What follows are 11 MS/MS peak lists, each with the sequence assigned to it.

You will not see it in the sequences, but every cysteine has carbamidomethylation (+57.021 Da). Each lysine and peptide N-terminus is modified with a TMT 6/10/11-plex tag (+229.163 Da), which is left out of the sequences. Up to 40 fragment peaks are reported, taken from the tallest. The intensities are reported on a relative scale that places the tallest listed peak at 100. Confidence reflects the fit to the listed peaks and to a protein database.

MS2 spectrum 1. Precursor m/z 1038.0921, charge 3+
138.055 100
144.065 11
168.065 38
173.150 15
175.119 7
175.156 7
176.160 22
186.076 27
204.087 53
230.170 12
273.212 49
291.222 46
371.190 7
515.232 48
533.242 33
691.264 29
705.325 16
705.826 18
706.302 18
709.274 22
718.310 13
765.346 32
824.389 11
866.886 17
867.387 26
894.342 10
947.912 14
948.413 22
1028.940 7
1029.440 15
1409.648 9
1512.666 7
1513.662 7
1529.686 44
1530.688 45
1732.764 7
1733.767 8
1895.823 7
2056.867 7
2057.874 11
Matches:
#1 GCGSDGFQN(+1784.63)R with an M+1 precursor, very likely, 90%
Mods: an N-glycan of composition HexNAc4Hex6 on N9 | Intensity explained: 58% | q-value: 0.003
Peak labels:
138.055 100 oxonium HexNAc fragment
144.065 11 oxonium HexNAc fragment
168.065 38 oxonium HexNAc-2H2O
173.150 15 unassigned
175.119 7 y1
175.156 7 unassigned
176.160 22 unassigned
186.076 27 oxonium HexNAc-H2O
204.087 53 oxonium HexNAc
230.170 12 cleaved tag
273.212 49 unassigned
291.222 46 unassigned
371.190 7 unassigned
515.232 48 unassigned
533.242 33 unassigned
691.264 29 unassigned
705.325 16 unassigned
705.826 18 unassigned
706.302 18 b5
709.274 22 unassigned
718.310 13 unassigned
765.346 32 Y1^2
824.389 11 unassigned
866.886 17 Y2^2
867.387 26 Y2^2 isotope
894.342 10 unassigned
947.912 14 Y3^2
948.413 22 Y3^2 isotope
1028.940 7 Y4^2
1029.440 15 Y4^2 isotope
1409.648 9 unassigned
1512.666 7 unassigned
1513.662 7 unassigned
1529.686 44 Y1
1530.688 45 Y1 isotope
1732.764 7 Y2
1733.767 8 Y2 isotope
1895.823 7 unassigned
2056.867 7 Y4
2057.874 11 Y4 isotope

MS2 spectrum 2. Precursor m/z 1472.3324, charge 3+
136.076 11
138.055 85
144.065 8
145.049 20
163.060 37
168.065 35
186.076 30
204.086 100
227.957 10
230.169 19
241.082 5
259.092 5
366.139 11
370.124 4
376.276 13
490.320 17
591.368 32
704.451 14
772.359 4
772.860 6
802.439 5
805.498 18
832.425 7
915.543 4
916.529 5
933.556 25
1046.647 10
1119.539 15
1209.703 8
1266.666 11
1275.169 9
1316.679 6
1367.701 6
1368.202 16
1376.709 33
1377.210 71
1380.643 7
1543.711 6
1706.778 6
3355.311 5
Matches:
#1 LGN(+1864.63)DTADFNYYIQTLTNK with an M+1 precursor, very likely, 90%
Mods: an N-glycan of composition HexNAc2Hex9 on N3 | Intensity explained: 76% | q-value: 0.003 | Protein's organism: Drosophila melanogaster
Peak labels:
136.076 11 imm(Y)
138.055 85 oxonium HexNAc fragment
144.065 8 oxonium HexNAc fragment
145.049 20 unassigned
163.060 37 unassigned
168.065 35 oxonium HexNAc-2H2O
186.076 30 oxonium HexNAc-H2O
204.086 100 oxonium HexNAc
227.957 10 unassigned
230.169 19 cleaved tag
241.082 5 unassigned
259.092 5 unassigned
366.139 11 oxonium HexHexNAc
370.124 4 unassigned
376.276 13 y1
490.320 17 y2
591.368 32 y3
704.451 14 y4
772.359 4 unassigned
772.860 6 unassigned
802.439 5 unassigned
805.498 18 y5
832.425 7 unassigned
915.543 4 y6-H2O
916.529 5 y6-NH3
933.556 25 y6
1046.647 10 y7
1119.539 15 unassigned
1209.703 8 y8
1266.666 11 unassigned
1275.169 9 Y0^2
1316.679 6 unassigned
1367.701 6 unassigned
1368.202 16 unassigned
1376.709 33 Y1^2
1377.210 71 Y1^2 isotope
1380.643 7 unassigned
1543.711 6 unassigned
1706.778 6 unassigned
3355.311 5 unassigned

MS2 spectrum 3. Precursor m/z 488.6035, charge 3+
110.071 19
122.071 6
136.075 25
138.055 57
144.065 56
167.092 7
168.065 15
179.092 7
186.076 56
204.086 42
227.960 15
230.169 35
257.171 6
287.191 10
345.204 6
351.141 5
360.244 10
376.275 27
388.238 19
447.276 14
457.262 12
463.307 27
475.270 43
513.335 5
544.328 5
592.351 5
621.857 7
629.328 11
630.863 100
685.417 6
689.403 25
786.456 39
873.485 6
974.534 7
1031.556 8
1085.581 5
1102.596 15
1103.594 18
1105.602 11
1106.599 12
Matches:
#1 GTSPPESK with O-linked sugar of composition HexNAc1 (+203.079 Da); the site is not settled, very likely, 90%
Peak labels:
110.071 19 unassigned
122.071 6 unassigned
136.075 25 unassigned
138.055 57 oxonium HexNAc fragment
144.065 56 oxonium HexNAc fragment
167.092 7 unassigned
168.065 15 oxonium HexNAc-2H2O
179.092 7 unassigned
186.076 56 oxonium HexNAc-H2O
204.086 42 oxonium HexNAc
227.960 15 unassigned
230.169 35 cleaved tag
257.171 6 unassigned
287.191 10 b1
345.204 6 y4^2
351.141 5 unassigned
360.244 10 a2
376.275 27 y1
388.238 19 b2
447.276 14 a3
457.262 12 b3-H2O
463.307 27 y2
475.270 43 b3
513.335 5 unassigned
544.328 5 unassigned
592.351 5 y3
621.857 7 unassigned
629.328 11 unassigned
630.863 100 Y0^2
685.417 6 unassigned
689.403 25 y4
786.456 39 y5
873.485 6 y6
974.534 7 y7
1031.556 8 unassigned
1085.581 5 unassigned
1102.596 15 unassigned
1103.594 18 unassigned
1105.602 11 unassigned
1106.599 12 unassigned

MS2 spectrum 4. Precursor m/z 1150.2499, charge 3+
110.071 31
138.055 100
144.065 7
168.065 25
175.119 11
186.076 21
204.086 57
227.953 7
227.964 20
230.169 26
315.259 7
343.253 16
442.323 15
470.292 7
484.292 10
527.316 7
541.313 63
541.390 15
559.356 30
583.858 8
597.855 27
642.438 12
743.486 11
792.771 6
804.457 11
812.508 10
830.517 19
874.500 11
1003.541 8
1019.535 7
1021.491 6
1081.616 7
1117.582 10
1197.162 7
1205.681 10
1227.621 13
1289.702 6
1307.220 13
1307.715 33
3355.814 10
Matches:
#1 LVVTTSHNLVNETVDTLVAR plus an N-glycan near 1038 Da; its composition is open, very likely, 90%
Peak labels:
110.071 31 imm(H)
138.055 100 oxonium HexNAc fragment
144.065 7 oxonium HexNAc fragment
168.065 25 oxonium HexNAc-2H2O
175.119 11 y1
186.076 21 oxonium HexNAc-H2O
204.086 57 oxonium HexNAc
227.953 7 unassigned
227.964 20 unassigned
230.169 26 cleaved tag
315.259 7 a1
343.253 16 b1
442.323 15 b2
470.292 7 unassigned
484.292 10 b7^2
527.316 7 unassigned
541.313 63 b8^2
541.390 15 b3
559.356 30 y5
583.858 8 unassigned
597.855 27 b9^2
642.438 12 b4
743.486 11 b5
792.771 6 unassigned
804.457 11 unassigned
812.508 10 b6-H2O
830.517 19 b6
874.500 11 y8
1003.541 8 y9
1019.535 7 unassigned
1021.491 6 unassigned
1081.616 7 b8
1117.582 10 y10
1197.162 7 unassigned
1205.681 10 Y0^2
1227.621 13 unassigned
1289.702 6 unassigned
1307.220 13 Y1^2
1307.715 33 Y1^2 isotope
3355.814 10 unassigned

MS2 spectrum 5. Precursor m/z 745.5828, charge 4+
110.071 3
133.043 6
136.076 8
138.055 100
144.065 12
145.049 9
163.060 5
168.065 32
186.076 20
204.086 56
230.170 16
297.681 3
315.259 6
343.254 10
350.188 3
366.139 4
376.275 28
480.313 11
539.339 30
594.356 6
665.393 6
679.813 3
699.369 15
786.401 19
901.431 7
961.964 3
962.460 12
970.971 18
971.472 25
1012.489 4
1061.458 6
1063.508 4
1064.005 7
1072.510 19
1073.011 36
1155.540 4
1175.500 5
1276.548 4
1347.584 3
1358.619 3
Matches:
#1 IHNATNCDSCYK, glycosylated (about 1038 Da of glycan, composition uncertain), very likely, 90%
Peak labels:
110.071 3 imm(H)
133.043 6 imm(C(cam))
136.076 8 imm(Y)
138.055 100 oxonium HexNAc fragment
144.065 12 oxonium HexNAc fragment
145.049 9 unassigned
163.060 5 unassigned
168.065 32 oxonium HexNAc-2H2O
186.076 20 oxonium HexNAc-H2O
204.086 56 oxonium HexNAc
230.170 16 cleaved tag
297.681 3 b3^2
315.259 6 a1
343.254 10 b1
350.188 3 y3^2
366.139 4 oxonium HexHexNAc
376.275 28 y1
480.313 11 b2
539.339 30 y2
594.356 6 b3
665.393 6 b4
679.813 3 unassigned
699.369 15 y3
786.401 19 y4
901.431 7 y5
961.964 3 unassigned
962.460 12 unassigned
970.971 18 Y0^2
971.472 25 Y0^2 isotope
1012.489 4 unassigned
1061.458 6 y6
1063.508 4 unassigned
1064.005 7 unassigned
1072.510 19 Y1^2
1073.011 36 Y1^2 isotope
1155.540 4 b8
1175.500 5 y7
1276.548 4 y8
1347.584 3 y9
1358.619 3 unassigned

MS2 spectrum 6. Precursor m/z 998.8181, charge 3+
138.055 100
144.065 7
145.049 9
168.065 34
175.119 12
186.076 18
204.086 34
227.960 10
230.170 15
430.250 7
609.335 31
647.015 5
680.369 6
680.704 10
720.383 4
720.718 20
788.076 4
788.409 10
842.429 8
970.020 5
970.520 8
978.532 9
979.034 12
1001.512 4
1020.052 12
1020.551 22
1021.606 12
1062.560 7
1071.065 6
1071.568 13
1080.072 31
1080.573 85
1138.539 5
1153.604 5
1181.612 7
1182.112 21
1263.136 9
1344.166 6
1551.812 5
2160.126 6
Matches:
#1 AEFSKPNDTYGLR with an N-glycan of about 1038 Da, composition not settled, very likely, 90%
Peak labels:
138.055 100 oxonium HexNAc fragment
144.065 7 oxonium HexNAc fragment
145.049 9 unassigned
168.065 34 oxonium HexNAc-2H2O
175.119 12 y1
186.076 18 oxonium HexNAc-H2O
204.086 34 oxonium HexNAc
227.960 10 unassigned
230.170 15 cleaved tag
430.250 7 b2
609.335 31 y5
647.015 5 unassigned
680.369 6 unassigned
680.704 10 unassigned
720.383 4 Y1^3
720.718 20 unassigned
788.076 4 Y2^3
788.409 10 Y2^3 isotope
842.429 8 unassigned
970.020 5 unassigned
970.520 8 unassigned
978.532 9 Y0^2
979.034 12 Y0^2 isotope
1001.512 4 unassigned
1020.052 12 unassigned
1020.551 22 unassigned
1021.606 12 b5
1062.560 7 unassigned
1071.065 6 unassigned
1071.568 13 unassigned
1080.072 31 Y1^2
1080.573 85 unassigned
1138.539 5 unassigned
1153.604 5 unassigned
1181.612 7 Y2^2
1182.112 21 unassigned
1263.136 9 unassigned
1344.166 6 unassigned
1551.812 5 unassigned
2160.126 6 unassigned

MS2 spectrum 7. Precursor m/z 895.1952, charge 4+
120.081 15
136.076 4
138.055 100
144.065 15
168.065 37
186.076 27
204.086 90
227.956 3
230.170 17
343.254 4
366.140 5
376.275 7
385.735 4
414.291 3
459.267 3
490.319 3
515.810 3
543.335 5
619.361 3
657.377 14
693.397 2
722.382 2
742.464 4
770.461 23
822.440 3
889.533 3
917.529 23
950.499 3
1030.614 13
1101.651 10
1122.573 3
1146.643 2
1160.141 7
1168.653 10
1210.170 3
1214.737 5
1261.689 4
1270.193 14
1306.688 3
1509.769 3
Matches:
#1 LAENLFIALNNFQENK, glycosylated (about 1241 Da of glycan, composition uncertain), very likely, 90%
Peak labels:
120.081 15 imm(F)
136.076 4 unassigned
138.055 100 oxonium HexNAc fragment
144.065 15 oxonium HexNAc fragment
168.065 37 oxonium HexNAc-2H2O
186.076 27 oxonium HexNAc-H2O
204.086 90 oxonium HexNAc
227.956 3 unassigned
230.170 17 cleaved tag
343.254 4 b1
366.140 5 oxonium HexHexNAc
376.275 7 y1
385.735 4 unassigned
414.291 3 b2
459.267 3 unassigned
490.319 3 y2
515.810 3 unassigned
543.335 5 b3
619.361 3 y3
657.377 14 b4
693.397 2 unassigned
722.382 2 unassigned
742.464 4 a5
770.461 23 b5
822.440 3 unassigned
889.533 3 a6
917.529 23 b6
950.499 3 unassigned
1030.614 13 b7
1101.651 10 b8
1122.573 3 y7
1146.643 2 unassigned
1160.141 7 unassigned
1168.653 10 Y0^2
1210.170 3 unassigned
1214.737 5 b9
1261.689 4 unassigned
1270.193 14 Y1^2
1306.688 3 y9
1509.769 3 unassigned

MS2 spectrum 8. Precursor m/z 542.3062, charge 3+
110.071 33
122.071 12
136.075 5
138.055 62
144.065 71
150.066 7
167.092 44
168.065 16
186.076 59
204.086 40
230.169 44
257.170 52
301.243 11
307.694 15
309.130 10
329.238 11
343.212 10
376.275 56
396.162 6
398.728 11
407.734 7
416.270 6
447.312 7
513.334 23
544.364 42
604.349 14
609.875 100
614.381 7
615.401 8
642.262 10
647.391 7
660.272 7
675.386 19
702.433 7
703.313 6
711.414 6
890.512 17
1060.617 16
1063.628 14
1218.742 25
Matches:
#1 VSTSAPAK and O-linked sugar of composition HexNAc2 (+406.159 Da), position not fixed by the fragments, very likely, 90%
Peak labels:
110.071 33 unassigned
122.071 12 unassigned
136.075 5 unassigned
138.055 62 oxonium HexNAc fragment
144.065 71 oxonium HexNAc fragment
150.066 7 unassigned
167.092 44 unassigned
168.065 16 oxonium HexNAc-2H2O
186.076 59 oxonium HexNAc-H2O
204.086 40 oxonium HexNAc
230.169 44 cleaved tag
257.170 52 unassigned
301.243 11 a1
307.694 15 unassigned
309.130 10 unassigned
329.238 11 b1
343.212 10 unassigned
376.275 56 y1
396.162 6 unassigned
398.728 11 unassigned
407.734 7 unassigned
416.270 6 b2
447.312 7 y2
513.334 23 unassigned
544.364 42 y3
604.349 14 b4
609.875 100 Y0^2
614.381 7 unassigned
615.401 8 y4
642.262 10 unassigned
647.391 7 a5
660.272 7 unassigned
675.386 19 b5
702.433 7 y5
703.313 6 unassigned
711.414 6 Y1^2
890.512 17 y7
1060.617 16 unassigned
1063.628 14 unassigned
1218.742 25 Y0

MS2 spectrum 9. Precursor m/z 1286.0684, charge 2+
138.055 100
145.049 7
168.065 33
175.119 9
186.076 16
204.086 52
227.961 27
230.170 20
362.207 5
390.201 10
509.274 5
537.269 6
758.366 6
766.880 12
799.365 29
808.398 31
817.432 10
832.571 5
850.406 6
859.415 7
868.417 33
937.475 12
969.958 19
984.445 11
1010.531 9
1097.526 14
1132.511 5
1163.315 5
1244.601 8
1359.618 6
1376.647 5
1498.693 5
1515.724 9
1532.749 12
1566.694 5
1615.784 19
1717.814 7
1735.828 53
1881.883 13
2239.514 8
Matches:
#1 CFFDANLFN(+1038.38)R, very likely, 90%
Mods: an N-glycan of composition HexNAc2Hex3Fuc1 on N9 | Mass error: +1.0 ppm | Intensity explained: 70% | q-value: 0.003 | Protein's organism: Drosophila melanogaster
Peak labels:
138.055 100 oxonium HexNAc fragment
145.049 7 unassigned
168.065 33 oxonium HexNAc-2H2O
175.119 9 y1
186.076 16 oxonium HexNAc-H2O
204.086 52 oxonium HexNAc
227.961 27 unassigned
230.170 20 cleaved tag
362.207 5 a1
390.201 10 b1
509.274 5 a2
537.269 6 b2
758.366 6 unassigned
766.880 12 Y0^2
799.365 29 b4
808.398 31 unassigned
817.432 10 unassigned
832.571 5 unassigned
850.406 6 unassigned
859.415 7 unassigned
868.417 33 Y1^2
937.475 12 unassigned
969.958 19 Y2^2
984.445 11 b6
1010.531 9 unassigned
1097.526 14 b7
1132.511 5 unassigned
1163.315 5 unassigned
1244.601 8 b8
1359.618 6 unassigned
1376.647 5 unassigned
1498.693 5 unassigned
1515.724 9 unassigned
1532.749 12 Y0
1566.694 5 unassigned
1615.784 19 unassigned
1717.814 7 unassigned
1735.828 53 Y1
1881.883 13 Y1+Fuc
2239.514 8 unassigned

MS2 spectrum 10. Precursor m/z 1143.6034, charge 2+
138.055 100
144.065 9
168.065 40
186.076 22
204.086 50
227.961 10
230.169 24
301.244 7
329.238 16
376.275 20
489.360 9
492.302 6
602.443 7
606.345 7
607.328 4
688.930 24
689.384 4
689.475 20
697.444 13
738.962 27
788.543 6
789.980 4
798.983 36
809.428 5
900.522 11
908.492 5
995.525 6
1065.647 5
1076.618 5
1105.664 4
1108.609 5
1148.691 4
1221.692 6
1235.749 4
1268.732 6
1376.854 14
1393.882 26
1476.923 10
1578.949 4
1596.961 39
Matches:
#1 VYN(+892.32)VSLLK, very likely, 90%
Mods: an N-glycan of composition HexNAc2Hex3 on N3 | Mass error: +0.2 ppm | Intensity explained: 76% | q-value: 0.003
Peak labels:
138.055 100 oxonium HexNAc fragment
144.065 9 oxonium HexNAc fragment
168.065 40 oxonium HexNAc-2H2O
186.076 22 oxonium HexNAc-H2O
204.086 50 oxonium HexNAc
227.961 10 unassigned
230.169 24 cleaved tag
301.244 7 a1
329.238 16 b1
376.275 20 y1
489.360 9 y2
492.302 6 b2
602.443 7 y3
606.345 7 b3
607.328 4 unassigned
688.930 24 unassigned
689.384 4 unassigned
689.475 20 y4
697.444 13 Y0^2
738.962 27 unassigned
788.543 6 y5
789.980 4 unassigned
798.983 36 Y1^2
809.428 5 unassigned
900.522 11 Y2^2
908.492 5 unassigned
995.525 6 unassigned
1065.647 5 y7
1076.618 5 unassigned
1105.664 4 unassigned
1108.609 5 unassigned
1148.691 4 unassigned
1221.692 6 unassigned
1235.749 4 unassigned
1268.732 6 unassigned
1376.854 14 unassigned
1393.882 26 Y0
1476.923 10 unassigned
1578.949 4 unassigned
1596.961 39 Y1

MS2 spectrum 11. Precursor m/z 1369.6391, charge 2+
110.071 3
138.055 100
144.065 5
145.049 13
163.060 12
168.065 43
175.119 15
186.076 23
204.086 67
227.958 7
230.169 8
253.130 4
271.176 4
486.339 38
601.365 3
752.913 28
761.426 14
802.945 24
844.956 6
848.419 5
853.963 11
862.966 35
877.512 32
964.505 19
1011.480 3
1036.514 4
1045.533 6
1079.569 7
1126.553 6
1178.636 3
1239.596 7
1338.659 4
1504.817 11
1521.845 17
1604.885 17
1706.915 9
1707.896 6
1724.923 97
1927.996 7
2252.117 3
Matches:
#1 N(+1216.42)VSDYIDVVLR, very likely, 90%
Mods: an N-glycan of composition HexNAc2Hex5 on N1 | Mass error: +0.2 ppm | Intensity explained: 77% | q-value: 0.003 | Protein's organism: Drosophila melanogaster
Peak labels:
110.071 3 unassigned
138.055 100 oxonium HexNAc fragment
144.065 5 oxonium HexNAc fragment
145.049 13 unassigned
163.060 12 unassigned
168.065 43 oxonium HexNAc-2H2O
175.119 15 y1
186.076 23 oxonium HexNAc-H2O
204.086 67 oxonium HexNAc
227.958 7 unassigned
230.169 8 cleaved tag
253.130 4 unassigned
271.176 4 y2-NH3
486.339 38 y4
601.365 3 y5
752.913 28 unassigned
761.426 14 Y0^2
802.945 24 unassigned
844.956 6 unassigned
848.419 5 unassigned
853.963 11 unassigned
862.966 35 Y1^2
877.512 32 y7
964.505 19 Y2^2
1011.480 3 unassigned
1036.514 4 b7
1045.533 6 Y3^2
1079.569 7 y9
1126.553 6 Y4^2
1178.636 3 y10
1239.596 7 unassigned
1338.659 4 unassigned
1504.817 11 unassigned
1521.845 17 Y0
1604.885 17 unassigned
1706.915 9 unassigned
1707.896 6 unassigned
1724.923 97 Y1
1927.996 7 Y2
2252.117 3 Y4

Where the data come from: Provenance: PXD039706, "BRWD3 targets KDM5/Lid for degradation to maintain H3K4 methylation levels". The sample derives from Drosophila melanogaster. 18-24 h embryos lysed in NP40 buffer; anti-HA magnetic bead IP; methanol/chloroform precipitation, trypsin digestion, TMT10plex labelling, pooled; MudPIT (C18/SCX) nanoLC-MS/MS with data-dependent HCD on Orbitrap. Conditions of this sample: material: embryos; time: 18-24 h after egg laying; extract: anti-HA immunoprecipitation; mixed conditions: BRWD3-HA IP and Oregon-R control IP, 3 replicates each. The digest was prepared with trypsin. MS instrument: Orbitrap Fusion | fragmentation: HCD.